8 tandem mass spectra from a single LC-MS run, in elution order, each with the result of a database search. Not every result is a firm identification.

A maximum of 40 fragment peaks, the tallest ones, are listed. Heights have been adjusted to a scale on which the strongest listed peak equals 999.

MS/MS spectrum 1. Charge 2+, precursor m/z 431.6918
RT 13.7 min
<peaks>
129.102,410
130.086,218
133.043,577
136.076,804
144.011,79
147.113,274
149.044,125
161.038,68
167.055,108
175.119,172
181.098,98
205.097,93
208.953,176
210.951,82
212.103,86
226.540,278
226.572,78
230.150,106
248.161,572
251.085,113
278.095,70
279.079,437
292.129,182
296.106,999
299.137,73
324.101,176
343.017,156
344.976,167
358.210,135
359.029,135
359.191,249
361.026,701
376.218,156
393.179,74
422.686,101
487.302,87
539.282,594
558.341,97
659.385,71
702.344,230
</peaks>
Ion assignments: none made
Best candidate: none found

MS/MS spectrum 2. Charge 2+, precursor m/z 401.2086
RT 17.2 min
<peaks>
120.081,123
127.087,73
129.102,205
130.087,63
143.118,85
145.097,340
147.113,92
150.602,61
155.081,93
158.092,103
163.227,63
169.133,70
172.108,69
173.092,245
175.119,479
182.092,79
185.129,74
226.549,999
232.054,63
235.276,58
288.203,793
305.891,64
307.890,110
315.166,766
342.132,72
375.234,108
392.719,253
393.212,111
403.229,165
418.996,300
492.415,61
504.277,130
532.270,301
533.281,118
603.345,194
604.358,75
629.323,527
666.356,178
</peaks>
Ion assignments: 175.119 -> y1, 288.203 -> y2, 403.229 -> y3, 532.270 -> y4, 629.323 -> y5, 315.166 -> y5++, 173.092 -> b2, 158.092 -> y1-NH3, 155.081 -> b2-H2O, 145.097 -> a2, 342.132 -> internal-PED
Best candidate: ATPEDLR 90%
Theoretical neutral mass: 800.4028 Da; Precursor error: -0.2 ppm; Residues whose order the peaks leave open: A1-T2

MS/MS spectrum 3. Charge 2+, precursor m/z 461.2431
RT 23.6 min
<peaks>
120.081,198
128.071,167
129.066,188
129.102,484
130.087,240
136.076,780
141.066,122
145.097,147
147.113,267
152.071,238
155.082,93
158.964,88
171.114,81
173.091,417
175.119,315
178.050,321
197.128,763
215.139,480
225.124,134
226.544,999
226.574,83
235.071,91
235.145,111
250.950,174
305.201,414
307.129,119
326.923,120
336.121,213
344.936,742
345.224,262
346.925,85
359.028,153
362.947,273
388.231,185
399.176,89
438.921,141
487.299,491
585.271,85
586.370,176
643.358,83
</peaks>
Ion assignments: 175.119 -> y1, 388.231 -> y4, 487.299 -> y5, 586.370 -> y6, 336.121 -> b3, 136.076 -> immonium Y
Best candidate: GDYVVAAAR 75%

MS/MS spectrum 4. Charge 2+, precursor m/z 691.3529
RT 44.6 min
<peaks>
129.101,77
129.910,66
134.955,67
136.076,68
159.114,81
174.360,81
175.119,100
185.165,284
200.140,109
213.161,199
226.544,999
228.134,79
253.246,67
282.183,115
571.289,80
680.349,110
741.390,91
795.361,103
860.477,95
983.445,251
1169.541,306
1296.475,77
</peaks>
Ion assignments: 175.119 -> y1, 680.349 -> y6, 795.361 -> y7, 983.445 -> y9, 1169.541 -> y11, 213.161 -> b2, 282.183 -> b3-H2O, 741.390 -> b8-H2O, 185.165 -> a2, 136.076 -> immonium Y
Best candidate: IVSVSTDGYDAVR 90%
Theoretical neutral mass: 1380.6885 Da; Precursor error: +2.0 ppm; Residues whose order the peaks leave open: I1-V2, S3-V4, S5-T6, G8-V12

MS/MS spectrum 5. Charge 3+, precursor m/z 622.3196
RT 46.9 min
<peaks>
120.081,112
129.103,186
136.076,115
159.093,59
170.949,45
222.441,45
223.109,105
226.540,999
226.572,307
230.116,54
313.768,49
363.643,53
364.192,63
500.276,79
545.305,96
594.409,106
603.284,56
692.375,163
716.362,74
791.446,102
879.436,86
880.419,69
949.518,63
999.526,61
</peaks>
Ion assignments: 545.305 -> y4, 692.375 -> y5, 791.446 -> y6, 949.518 -> y8, 716.362 -> b7, 120.081 -> immonium F
Best candidate: GKVSSQEAESAVFELQR 90%
Theoretical neutral mass: 1863.9327 Da; Precursor error: +2.3 ppm; Residues whose order the peaks leave open: G1-E7, A8-E9, S10-A11, E14-R17

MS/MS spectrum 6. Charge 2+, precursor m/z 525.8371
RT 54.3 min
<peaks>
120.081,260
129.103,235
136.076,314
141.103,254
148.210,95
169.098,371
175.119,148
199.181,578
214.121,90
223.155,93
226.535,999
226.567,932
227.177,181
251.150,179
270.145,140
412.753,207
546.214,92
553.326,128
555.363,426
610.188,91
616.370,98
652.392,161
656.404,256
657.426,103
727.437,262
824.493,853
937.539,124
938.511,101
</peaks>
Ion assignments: 175.119 -> y1, 555.363 -> y5, 656.404 -> y6, 727.437 -> y7, 824.493 -> y8, 412.753 -> y8++, 227.177 -> b2, 199.181 -> a2, 270.145 -> internal-PAT
Best candidate: LLPATPLVAR 95%
Theoretical neutral mass: 1049.6597 Da; Precursor error: -0.1 ppm; Residues whose order the peaks leave open: P6-A9

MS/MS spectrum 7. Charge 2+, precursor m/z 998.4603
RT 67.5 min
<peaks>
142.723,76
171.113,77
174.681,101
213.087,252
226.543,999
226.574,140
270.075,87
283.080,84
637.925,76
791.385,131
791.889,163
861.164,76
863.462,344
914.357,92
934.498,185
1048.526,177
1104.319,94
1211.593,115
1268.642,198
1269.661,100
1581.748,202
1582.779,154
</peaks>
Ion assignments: none made
Best candidate: no peptide assigned

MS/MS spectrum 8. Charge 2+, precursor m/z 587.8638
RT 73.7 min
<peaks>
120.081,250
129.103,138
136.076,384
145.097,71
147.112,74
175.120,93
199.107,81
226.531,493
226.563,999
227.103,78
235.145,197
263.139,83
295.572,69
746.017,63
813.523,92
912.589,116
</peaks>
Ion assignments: 175.120 -> y1, 813.523 -> y7, 912.589 -> y8, 263.139 -> b2, 235.145 -> a2, 136.076 -> immonium Y
Best candidate: YVVTTLLIPR 75%

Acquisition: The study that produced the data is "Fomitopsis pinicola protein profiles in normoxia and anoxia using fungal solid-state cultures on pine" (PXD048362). Sample organism: Fomitopsis pinicola. Peptides were generated by digestion with trypsin. Instrument for these spectra: Orbitrap Exploris 480.